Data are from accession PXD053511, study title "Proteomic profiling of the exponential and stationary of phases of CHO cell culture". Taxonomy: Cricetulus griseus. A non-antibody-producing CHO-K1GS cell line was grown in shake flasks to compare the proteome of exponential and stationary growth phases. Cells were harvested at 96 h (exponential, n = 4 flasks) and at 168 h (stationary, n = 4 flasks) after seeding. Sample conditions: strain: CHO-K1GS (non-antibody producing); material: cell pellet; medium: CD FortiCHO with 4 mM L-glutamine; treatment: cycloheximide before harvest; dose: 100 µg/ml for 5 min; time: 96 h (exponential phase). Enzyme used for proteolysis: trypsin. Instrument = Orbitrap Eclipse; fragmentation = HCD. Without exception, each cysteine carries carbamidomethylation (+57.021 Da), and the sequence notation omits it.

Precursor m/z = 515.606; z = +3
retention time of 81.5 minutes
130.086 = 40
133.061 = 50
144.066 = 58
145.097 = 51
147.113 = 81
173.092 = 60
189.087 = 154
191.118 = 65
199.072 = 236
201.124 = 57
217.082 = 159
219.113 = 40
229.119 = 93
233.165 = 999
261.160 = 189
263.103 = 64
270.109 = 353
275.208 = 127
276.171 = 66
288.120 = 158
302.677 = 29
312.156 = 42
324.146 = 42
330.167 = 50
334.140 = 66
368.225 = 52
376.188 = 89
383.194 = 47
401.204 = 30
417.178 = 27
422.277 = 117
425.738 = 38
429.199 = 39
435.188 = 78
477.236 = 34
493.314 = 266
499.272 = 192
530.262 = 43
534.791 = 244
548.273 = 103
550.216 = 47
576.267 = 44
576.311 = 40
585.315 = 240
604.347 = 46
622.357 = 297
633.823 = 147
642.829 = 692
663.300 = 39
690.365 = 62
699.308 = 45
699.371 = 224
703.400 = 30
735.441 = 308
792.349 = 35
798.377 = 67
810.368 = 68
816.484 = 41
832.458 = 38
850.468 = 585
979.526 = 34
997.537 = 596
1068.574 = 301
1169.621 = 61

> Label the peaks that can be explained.
130.086 y1-17, 145.097 int TA-28, 147.113 y1, 173.092 int TA, 189.087 int DT-28, 191.118 int AF-28, 199.072 int DT-18, 201.124 int LD-28, 217.082 int DT, 219.113 int AF, 229.119 int LD, 233.165 a2, 261.160 b2, 263.103 int FD, 270.109 int DTA-18, 275.208 y2, 276.171 int FK, 288.120 int DTA, 302.677 y5-18(2+), 312.156 int LDT-18, 330.167 int LDT, 334.140 int AFD, 368.225 y6(2+), 376.188 b3, 401.204 int LDTA, 422.277 y3, 425.738 y7(2+), 429.199 int DLEA, 435.188 int DTAF, 477.236 b4, 493.314 y4, 499.272 y8(2+), 530.262 b5-18, 534.791 y9(2+), 548.273 b5, 576.311 y10-18(2+), 585.315 y10(2+), 604.347 y5-18, 622.357 y5, 633.823 y11-18(2+), 642.829 y11(2+), 690.365 y12-18(2+), 699.371 y12(2+), 735.441 y6, 810.368 b7, 832.458 y7-18, 850.468 y7, 979.526 y8-18, 997.537 y8, 1068.574 y9, 1169.621 y10

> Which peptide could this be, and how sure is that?
FLDTAFDLEAFKK (very high, 99%)

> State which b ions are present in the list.
b2, b3, b4, b5 and b7.